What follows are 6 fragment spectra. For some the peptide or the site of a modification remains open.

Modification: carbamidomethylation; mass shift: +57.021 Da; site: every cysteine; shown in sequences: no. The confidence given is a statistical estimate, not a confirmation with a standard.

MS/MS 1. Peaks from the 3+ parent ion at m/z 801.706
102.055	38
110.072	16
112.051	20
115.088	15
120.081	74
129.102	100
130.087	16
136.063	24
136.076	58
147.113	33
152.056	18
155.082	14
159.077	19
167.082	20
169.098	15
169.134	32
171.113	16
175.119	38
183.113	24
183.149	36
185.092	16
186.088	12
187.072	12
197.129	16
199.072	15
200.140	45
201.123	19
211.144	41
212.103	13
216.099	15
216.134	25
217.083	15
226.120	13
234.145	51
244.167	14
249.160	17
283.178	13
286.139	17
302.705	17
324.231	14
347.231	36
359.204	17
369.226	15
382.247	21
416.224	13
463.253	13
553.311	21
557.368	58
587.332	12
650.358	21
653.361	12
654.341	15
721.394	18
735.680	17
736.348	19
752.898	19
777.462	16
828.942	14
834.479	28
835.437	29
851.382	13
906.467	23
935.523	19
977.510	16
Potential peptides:
1. KAT(ph)VGQNNGSEDGETGGYPIISK at M+1 | 90%
Chemical formula: C97H157N28O41P
Peak annotations:
102.055: immonium E
129.102: y1-H2O
130.087: y1-NH3
136.076: immonium Y
147.113: y1
183.113: b2-NH3
200.140: b2
216.099: internal-TGG
216.134: y2-H2O
234.145: y2
283.178: b3-H3PO4
324.231: internal-PII
347.231: y3
382.247: b4-H3PO4
557.368: y5
777.462: y7
834.479: y8
935.523: y9

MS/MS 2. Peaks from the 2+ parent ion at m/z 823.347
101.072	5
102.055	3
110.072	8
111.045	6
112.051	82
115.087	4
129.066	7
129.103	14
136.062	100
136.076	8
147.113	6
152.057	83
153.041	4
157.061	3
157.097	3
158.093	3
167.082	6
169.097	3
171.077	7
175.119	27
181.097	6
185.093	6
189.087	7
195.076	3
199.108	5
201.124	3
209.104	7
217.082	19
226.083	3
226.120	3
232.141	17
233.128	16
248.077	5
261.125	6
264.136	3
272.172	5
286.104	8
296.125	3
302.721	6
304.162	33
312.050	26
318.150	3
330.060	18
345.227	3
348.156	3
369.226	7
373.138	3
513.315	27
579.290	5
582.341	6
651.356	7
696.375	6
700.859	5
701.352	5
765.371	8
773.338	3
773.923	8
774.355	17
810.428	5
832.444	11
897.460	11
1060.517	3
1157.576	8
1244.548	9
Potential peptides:
1. TDSSPYSNNS(ph)PALGR | 99%
Chemical formula: C64H101N20O29P | Taxon: Neurospora crassa
Peak annotations:
136.076: immonium Y
158.093: y1-NH3
175.119: y1
189.087: a2
217.082: b2
232.141: y2
286.104: b3-H2O
345.227: y3
348.156: internal-SPY
373.138: b4-H2O
513.315: y5
579.290: y11-H3PO4(2+)
582.341: y6-H3PO4
696.375: y7-H3PO4
774.355: precursor-H3PO4(2+)
810.428: y8-H3PO4
897.460: y9-H3PO4
1060.517: y10-H3PO4
1157.576: y11-H3PO4

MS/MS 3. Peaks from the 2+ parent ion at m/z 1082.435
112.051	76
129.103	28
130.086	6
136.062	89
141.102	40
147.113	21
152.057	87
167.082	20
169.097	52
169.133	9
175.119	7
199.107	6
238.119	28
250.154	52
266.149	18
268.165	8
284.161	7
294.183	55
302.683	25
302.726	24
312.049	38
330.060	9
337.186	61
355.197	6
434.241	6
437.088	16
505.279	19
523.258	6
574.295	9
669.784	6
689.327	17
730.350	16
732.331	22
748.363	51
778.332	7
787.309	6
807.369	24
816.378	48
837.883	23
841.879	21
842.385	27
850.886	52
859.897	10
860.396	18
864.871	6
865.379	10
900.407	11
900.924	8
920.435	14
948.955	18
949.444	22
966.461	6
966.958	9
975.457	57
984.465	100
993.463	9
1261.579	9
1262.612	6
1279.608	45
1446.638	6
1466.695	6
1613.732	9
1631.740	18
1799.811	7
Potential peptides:
1. APVS(ph)PAS(ph)DGGSSSRPGAGGDFK | 90%
Chemical formula: C83H132N26O38P2 | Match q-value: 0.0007 | Taxon: Neurospora crassa
Peak annotations:
129.103: y1-H2O
130.086: y1-NH3
141.102: a2
147.113: y1
169.097: b2
250.154: b3-H2O
268.165: b3
294.183: y2
337.186: b4-H3PO4
434.241: b5-H3PO4
505.279: b6-H3PO4
523.258: y5
730.350: y8-H2O
732.331: y16-H3PO4(2+)
748.363: y8
787.309: b8-H3PO4
816.378: y18-H3PO4(2+)
865.379: y18(2+)
1261.579: y14-H2O
1279.608: y14
1631.740: y18-H3PO4

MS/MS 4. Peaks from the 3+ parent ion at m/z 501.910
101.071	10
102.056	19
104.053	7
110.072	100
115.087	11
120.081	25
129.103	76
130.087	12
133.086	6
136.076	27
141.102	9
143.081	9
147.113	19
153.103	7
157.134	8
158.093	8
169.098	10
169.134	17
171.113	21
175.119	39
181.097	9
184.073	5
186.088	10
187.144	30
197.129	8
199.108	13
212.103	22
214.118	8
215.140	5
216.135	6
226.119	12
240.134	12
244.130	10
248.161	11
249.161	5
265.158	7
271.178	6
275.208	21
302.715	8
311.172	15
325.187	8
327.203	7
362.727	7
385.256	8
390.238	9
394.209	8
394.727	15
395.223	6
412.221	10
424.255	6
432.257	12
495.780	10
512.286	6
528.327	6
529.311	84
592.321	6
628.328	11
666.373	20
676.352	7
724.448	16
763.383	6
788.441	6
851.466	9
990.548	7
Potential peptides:
1. KSS(ph)MPNLHPSGIR | 90%
2. KS(ph)SMPNLHPSGIR | 5%
Chemical formula: C60H103N20O21PS | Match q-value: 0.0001 | Taxon: Neurospora crassa
Peak annotations (top candidate):
104.053: immonium M
110.072: immonium H
143.081: b3-H3PO4(2+)
158.093: y1-NH3
175.119: y1
199.108: b2-NH3
216.135: b2
265.158: y5(2+)
271.178: y2-NH3
325.187: internal-PNL
432.257: y4
495.780: y9(2+)
512.286: y5-NH3
529.311: y5
666.373: y6
990.548: y9

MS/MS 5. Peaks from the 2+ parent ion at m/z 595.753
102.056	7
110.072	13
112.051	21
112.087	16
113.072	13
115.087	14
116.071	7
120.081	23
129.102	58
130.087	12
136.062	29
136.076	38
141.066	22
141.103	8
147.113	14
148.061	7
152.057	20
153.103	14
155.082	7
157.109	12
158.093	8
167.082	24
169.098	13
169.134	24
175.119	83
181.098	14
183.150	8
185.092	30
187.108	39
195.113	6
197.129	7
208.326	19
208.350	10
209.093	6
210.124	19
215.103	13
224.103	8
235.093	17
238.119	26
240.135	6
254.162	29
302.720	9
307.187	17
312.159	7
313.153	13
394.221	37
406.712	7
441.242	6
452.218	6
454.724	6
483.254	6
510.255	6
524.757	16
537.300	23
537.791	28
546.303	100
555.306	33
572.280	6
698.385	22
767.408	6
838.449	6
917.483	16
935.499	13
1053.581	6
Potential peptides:
1. TT(ph)PVDSKFSE | 80%
2. T(ph)TPVDSKFSE | 10%
Taxon: Neurospora crassa
Peak annotations (top candidate):
102.056: immonium E
120.081: immonium F
148.061: y1
185.092: b2-H3PO4
235.093: y2
454.724: y8(2+)
510.255: y4

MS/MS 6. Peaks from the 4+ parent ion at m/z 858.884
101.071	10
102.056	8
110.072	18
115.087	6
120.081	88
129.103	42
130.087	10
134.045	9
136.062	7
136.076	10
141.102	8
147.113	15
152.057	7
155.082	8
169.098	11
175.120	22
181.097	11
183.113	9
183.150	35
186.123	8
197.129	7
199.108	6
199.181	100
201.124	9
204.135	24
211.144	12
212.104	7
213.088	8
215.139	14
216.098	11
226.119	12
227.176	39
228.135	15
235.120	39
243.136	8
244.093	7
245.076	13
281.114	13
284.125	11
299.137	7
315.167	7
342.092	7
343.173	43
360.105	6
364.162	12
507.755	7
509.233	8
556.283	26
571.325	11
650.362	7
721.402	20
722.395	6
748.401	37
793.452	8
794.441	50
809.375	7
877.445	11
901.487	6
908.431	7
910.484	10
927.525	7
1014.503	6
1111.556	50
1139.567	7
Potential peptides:
1. ILEDDEDELAGERSES(ph)ENPIPHEPSNFVGK | 30%
2. ILEDDEDELAGERS(ph)ESENPIPHEPSNFVGK | 30%
Peak annotations (top candidate):
102.056: immonium E
110.072: immonium H
120.081: immonium F
129.103: y1-H2O
130.087: y1-NH3
147.113: y1
183.150: internal-PI-CO
186.123: y2-H2O
199.181: a2
204.135: y2
211.144: internal-PI
212.104: internal-NP
215.139: internal-LE-CO
216.098: internal-EN-CO
227.176: b2
235.120: internal-PH
243.136: internal-LE
244.093: internal-EN
245.076: internal-ED
299.137: internal-PSN
342.092: internal-EDD-H2O
343.173: internal-GER
360.105: internal-EDD
364.162: internal-PHE
507.755: y9(2+)
556.283: y10(2+)
748.401: y7
877.445: y8
1014.503: y9
1111.556: y10

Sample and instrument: Derived from Neurospora crassa. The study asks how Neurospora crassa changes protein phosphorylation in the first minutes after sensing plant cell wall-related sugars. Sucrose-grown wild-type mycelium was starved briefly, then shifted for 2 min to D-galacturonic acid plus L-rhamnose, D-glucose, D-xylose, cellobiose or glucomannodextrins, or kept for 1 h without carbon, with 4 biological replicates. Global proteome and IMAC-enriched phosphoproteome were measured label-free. Mycelia lysed, reduced, alkylated, trypsin digested, C18 desalted; 200 µg peptides enriched for phosphopeptides by Fe3+-NTA IMAC; label-free LC-MS/MS on Q Exactive (HF) for global and phospho-proteome. Digestion was done with trypsin.